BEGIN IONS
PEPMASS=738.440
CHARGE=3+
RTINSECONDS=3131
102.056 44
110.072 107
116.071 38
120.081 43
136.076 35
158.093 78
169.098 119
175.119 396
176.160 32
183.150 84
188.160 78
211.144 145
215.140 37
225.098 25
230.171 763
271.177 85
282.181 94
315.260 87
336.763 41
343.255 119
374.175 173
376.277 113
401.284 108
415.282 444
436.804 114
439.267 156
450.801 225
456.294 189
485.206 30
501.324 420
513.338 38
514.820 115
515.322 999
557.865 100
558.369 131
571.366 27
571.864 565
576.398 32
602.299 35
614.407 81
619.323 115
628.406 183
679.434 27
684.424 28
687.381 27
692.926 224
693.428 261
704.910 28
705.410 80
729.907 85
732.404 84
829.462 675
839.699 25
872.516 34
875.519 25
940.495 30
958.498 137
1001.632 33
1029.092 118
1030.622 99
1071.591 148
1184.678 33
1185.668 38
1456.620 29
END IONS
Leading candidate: [TMT6plex]-LK[TMT6plex]EAELLEPLM[Dioxidation]PAIR (90%)
Calculated mass: 2212.2907 Da | Intensity explained: 73% | Backbone bonds with an ion: 11 of 14 | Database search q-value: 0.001 | Source protein: Coatomer subunit beta (Copb1, Q9JIF7) | Location: 127-141 | Measured neutral mass: 2212.298 Da | Residues whose order the peaks leave open: K2-E3, P12-I14
Interpreted peaks: immonium E = 102.056, y1-NH3 = 158.093, internal PA = 169.098, y1 = 175.119, internal PL-CO = 183.150, internal PL = 211.144, whole tag = 230.171, y2-NH3 = 271.177, internal PAI = 282.181, a1 = 315.260, b1 = 343.255, internal PLM[Dioxidation] = 374.175, b3++ = 415.282, y4-NH3 = 439.267, b4++ = 450.801, y4 = 456.294, b5++ = 515.322, b6++ = 571.864, y5-NH3 = 602.299, y5 = 619.323, b7++ = 628.406, b8++ = 692.926, b8++ isotope = 693.428, y6 = 732.404, y7 = 829.462, y8-H2O = 940.495, y8 = 958.498, y9 = 1071.591, y10 = 1184.678

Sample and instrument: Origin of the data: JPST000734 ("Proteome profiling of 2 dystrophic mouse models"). Derived from Mus musculus. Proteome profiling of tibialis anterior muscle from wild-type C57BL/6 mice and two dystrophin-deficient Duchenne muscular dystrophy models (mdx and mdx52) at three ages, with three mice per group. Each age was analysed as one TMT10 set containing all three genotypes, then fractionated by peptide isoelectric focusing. Experimental condition: strain: C57BL/6 background; material: tibialis anterior muscle; health: mixed: healthy and Duchenne muscular dystrophy models; time: 80 weeks of age; multiplexed genotypes: wild type, mdx, mdx52 (3 mice each); fraction: IEF fraction 72. Cleavage enzyme: trypsin. Fragmentation was carried out by HCD, with Q Exactive as the instrument.